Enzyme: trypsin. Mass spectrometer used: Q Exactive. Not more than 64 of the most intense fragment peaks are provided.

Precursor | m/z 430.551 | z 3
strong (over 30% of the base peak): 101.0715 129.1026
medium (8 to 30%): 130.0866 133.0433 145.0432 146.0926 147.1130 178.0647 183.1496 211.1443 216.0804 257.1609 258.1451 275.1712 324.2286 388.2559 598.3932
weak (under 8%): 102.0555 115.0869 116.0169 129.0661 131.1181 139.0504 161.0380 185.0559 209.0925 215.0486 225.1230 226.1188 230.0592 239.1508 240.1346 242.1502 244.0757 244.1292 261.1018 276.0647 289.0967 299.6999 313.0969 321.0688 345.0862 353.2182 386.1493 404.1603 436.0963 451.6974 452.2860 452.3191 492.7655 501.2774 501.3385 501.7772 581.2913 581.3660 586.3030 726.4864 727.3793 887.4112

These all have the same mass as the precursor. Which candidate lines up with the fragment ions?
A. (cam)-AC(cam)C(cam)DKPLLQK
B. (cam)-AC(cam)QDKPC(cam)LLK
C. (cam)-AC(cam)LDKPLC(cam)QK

The peptide is (cam)-AC(cam)C(cam)DKPLLQK (A). Matching b and y ions: 12 for A, 5 for B and 6 for C.

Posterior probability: 90%
What each peak is:
- a1, 101.0715
- b1, 129.0661
- y1-H2O, 129.1026
- y1-NH3, 130.0866
- imm(C(cam)), 133.0433
- y1, 147.1130
- internal PL-CO, 183.1496
- internal PL, 211.1443
- internal LQ, 242.1502
- internal DK, 244.1292
- y2-H2O, 257.1609
- y2-NH3, 258.1451
- a2, 261.1018
- y2, 275.1712
- internal C(cam)D, 276.0647
- b2, 289.0967
- y5²⁺, 299.6999
- internal C(cam)C(cam), 321.0688
- internal PLL, 324.2286
- b6-H2O²⁺, 386.1493
- y3, 388.2559
- internal C(cam)DK, 404.1603
- internal C(cam)C(cam)D, 436.0963
- b7²⁺, 451.6974
- internal PLLQ, 452.2860
- y8-NH3²⁺, 492.7655
- y8²⁺, 501.2774
- y4, 501.3385
- y8²⁺ isotope, 501.7772
- y9²⁺, 581.2913
- y5-NH3, 581.3660
- y5, 598.3932
- y6, 726.4864